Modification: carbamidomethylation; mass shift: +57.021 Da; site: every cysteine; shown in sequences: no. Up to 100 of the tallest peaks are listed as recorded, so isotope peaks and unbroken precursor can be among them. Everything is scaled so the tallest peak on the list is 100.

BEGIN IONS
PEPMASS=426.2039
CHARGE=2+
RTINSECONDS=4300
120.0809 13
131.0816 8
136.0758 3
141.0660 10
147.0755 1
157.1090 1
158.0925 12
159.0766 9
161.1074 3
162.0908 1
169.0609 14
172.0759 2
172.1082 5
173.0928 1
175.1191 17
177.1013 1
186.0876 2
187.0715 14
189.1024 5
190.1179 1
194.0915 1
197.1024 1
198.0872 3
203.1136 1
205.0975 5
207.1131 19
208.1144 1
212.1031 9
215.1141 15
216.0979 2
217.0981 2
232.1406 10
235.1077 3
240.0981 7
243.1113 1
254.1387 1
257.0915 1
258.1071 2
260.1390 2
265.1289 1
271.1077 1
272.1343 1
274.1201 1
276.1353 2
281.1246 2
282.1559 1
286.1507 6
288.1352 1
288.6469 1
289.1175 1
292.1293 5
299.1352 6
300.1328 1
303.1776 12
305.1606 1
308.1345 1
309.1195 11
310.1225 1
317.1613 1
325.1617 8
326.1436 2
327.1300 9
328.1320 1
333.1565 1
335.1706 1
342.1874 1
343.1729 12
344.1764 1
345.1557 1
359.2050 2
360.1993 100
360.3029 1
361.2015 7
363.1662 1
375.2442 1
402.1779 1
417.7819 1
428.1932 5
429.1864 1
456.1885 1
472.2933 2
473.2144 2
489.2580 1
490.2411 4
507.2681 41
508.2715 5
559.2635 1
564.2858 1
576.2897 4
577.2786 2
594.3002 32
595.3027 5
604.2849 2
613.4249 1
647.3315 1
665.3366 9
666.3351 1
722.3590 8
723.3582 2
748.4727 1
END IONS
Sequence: EGASFGAGR 99%
Modifications: none; Chemical formula: C35H54N12O13; Explained intensity: 78%; Bond coverage: 8 of 8; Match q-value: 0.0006; Protein match: Synaptogyrin-3 (Syngr3, Q8R191); Organism: Mus musculus; Observed mass: 850.393 Da; Order taken from the database: none
Interpreted peaks:
m/z 120.0809: immonium F
m/z 157.1090: y1-H2O
m/z 158.0925: y1-NH3
m/z 159.0766: a2
m/z 169.0609: b2-H2O
m/z 175.1191: y1
m/z 177.1013: internal FG-CO
m/z 186.0876: internal GAG
m/z 187.0715: b2
m/z 198.0872: internal GAS-H2O
m/z 205.0975: internal FG
m/z 207.1131: internal SF-CO
m/z 208.1144: internal SF-CO M+1
m/z 215.1141: y2-NH3
m/z 216.0979: internal GAS
m/z 217.0981: internal SF-H2O
m/z 232.1406: y2
m/z 235.1077: internal SF
m/z 240.0981: b3-H2O
m/z 254.1387: y5(2+)
m/z 258.1071: b3
m/z 274.1201: internal SFG-H2O
m/z 276.1353: internal FGA
m/z 286.1507: y3-NH3
m/z 288.6469: y6-H2O(2+)
m/z 292.1293: internal SFG
m/z 303.1776: y3
m/z 327.1300: b4-H2O
m/z 328.1320: b4-H2O M+1
m/z 333.1565: internal FGAG
m/z 342.1874: y4-H2O
m/z 343.1729: y4-NH3
m/z 344.1764: y4-NH3 M+1
m/z 360.1993: y4
m/z 361.2015: y4 M+1
m/z 363.1662: internal GASF
m/z 490.2411: y5-NH3
m/z 507.2681: y5
m/z 508.2715: y5 M+1
m/z 576.2897: y6-H2O
m/z 577.2786: y6-NH3
m/z 594.3002: y6
m/z 595.3027: y6 M+1
m/z 647.3315: y7-H2O
m/z 665.3366: y7
m/z 666.3351: y7 M+1
m/z 722.3590: y8
m/z 723.3582: y8 M+1

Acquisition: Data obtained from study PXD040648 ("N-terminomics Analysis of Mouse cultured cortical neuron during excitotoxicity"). Material from Mus musculus was analysed. Experimental condition: strain: C57BL/6; material: primary cortical neurons (embryonic, 7 days in vitro); medium: neurobasal medium with B27; extract: N-terminal peptide enrichment (TAILS); fraction: fraction 1. The digest was prepared with trypsin. The instrument was LTQ Orbitrap, and the fragmentation method was HCD.